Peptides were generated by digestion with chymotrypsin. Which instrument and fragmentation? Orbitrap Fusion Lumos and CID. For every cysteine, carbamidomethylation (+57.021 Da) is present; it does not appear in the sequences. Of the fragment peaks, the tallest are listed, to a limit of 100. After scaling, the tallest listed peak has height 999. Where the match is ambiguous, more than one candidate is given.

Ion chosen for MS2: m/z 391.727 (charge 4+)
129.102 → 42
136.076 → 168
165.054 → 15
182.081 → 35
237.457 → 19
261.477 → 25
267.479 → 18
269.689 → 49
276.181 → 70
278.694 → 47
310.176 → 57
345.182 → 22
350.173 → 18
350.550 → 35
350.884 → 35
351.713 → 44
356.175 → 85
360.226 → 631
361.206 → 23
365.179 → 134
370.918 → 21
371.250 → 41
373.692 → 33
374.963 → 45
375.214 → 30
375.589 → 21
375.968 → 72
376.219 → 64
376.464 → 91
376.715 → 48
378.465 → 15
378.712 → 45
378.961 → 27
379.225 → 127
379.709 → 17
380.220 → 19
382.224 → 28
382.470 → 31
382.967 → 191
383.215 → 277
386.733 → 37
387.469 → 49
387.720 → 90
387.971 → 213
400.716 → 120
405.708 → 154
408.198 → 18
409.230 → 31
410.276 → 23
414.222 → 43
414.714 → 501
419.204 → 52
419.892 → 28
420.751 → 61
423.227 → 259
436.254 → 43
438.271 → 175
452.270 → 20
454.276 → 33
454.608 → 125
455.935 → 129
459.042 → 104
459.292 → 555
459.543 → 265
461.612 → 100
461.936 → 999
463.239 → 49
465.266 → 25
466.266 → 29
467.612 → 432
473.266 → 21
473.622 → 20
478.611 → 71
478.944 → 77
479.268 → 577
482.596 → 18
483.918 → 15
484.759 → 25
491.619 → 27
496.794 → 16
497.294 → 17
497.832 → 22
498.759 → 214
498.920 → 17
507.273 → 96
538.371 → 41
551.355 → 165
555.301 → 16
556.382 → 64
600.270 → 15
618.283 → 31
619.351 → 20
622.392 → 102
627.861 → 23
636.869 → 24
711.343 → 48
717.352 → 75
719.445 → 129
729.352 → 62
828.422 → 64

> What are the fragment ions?
182.081 is y1; 310.176 is y2; 438.271 is y3; 551.355 is y4; 276.181 is y4++; 622.392 is y5; 719.445 is y6; 360.226 is y6++; 496.794 is y9++; 436.254 is y12+++; 479.268 is y13+++; 373.692 is b7++; 423.227 is b8++; 507.273 is b10++; 627.861 is b12++; 461.612 is b13+++; 351.713 is y6-NH3++; 729.352 is b7-NH3; 365.179 is b7-NH3++; 828.422 is b8-NH3; 414.222 is b8-H2O++; 414.714 is b8-NH3++; 463.239 is b9-NH3++; 498.759 is b10-NH3++; 555.301 is b11-NH3++; 619.351 is b12-NH3++; 387.469 is parent-NH3++++; 410.276 is internal PAIK; 538.371 is internal PAIKK; 136.076 is imm Y; 387.720 is parent-NH3++++ iso1; 497.294 is y9++ iso1

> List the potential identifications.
{"KERTGSSVPAIKKY": 0.99}

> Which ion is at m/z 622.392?
The peak at m/z 622.392 belongs to y5, i.e. the last 5 residues (AIKKY), charge 1+.

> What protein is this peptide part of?
Uncharacterized protein (CHLRE_13g567450v5, A8HRZ0), residues 62 to 75.